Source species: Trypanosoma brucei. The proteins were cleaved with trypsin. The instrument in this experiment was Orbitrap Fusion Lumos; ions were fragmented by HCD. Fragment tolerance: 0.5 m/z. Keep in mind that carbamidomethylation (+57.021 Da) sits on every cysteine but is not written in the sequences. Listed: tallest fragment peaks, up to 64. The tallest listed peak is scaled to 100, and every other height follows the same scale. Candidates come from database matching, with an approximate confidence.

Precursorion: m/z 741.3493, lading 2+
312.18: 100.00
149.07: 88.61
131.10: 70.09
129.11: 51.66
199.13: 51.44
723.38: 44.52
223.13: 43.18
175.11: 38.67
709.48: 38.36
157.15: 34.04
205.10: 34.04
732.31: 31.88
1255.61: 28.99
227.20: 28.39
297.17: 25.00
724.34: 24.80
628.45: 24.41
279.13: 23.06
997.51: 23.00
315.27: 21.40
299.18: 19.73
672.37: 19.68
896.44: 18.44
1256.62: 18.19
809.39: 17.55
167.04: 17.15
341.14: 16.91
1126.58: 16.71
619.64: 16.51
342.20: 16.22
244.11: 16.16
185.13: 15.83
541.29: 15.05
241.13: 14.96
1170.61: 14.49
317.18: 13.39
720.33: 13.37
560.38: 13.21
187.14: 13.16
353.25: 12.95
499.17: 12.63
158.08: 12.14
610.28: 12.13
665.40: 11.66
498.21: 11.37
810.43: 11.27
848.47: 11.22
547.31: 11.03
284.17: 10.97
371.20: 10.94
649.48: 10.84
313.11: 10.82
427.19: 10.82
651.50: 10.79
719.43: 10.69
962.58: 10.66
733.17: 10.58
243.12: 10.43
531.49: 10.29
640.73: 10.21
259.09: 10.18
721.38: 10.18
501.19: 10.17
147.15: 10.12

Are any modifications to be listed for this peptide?
No, nothing to report.

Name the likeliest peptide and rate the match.
LIEETSHMNDHR (99%)

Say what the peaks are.
157.15 = y1-18, 175.11 = y1, 199.13 = a2, 227.20 = b2, 312.18 = y2, 427.19 = y3, 541.29 = y4, 628.45 = y10^2, 672.37 = y5, 732.31 = precursor-18^2, 809.39 = y6, 896.44 = y7, 997.51 = y8, 1126.58 = y9, 1170.61 = b10, 1255.61 = y10, 1256.62 = y10+i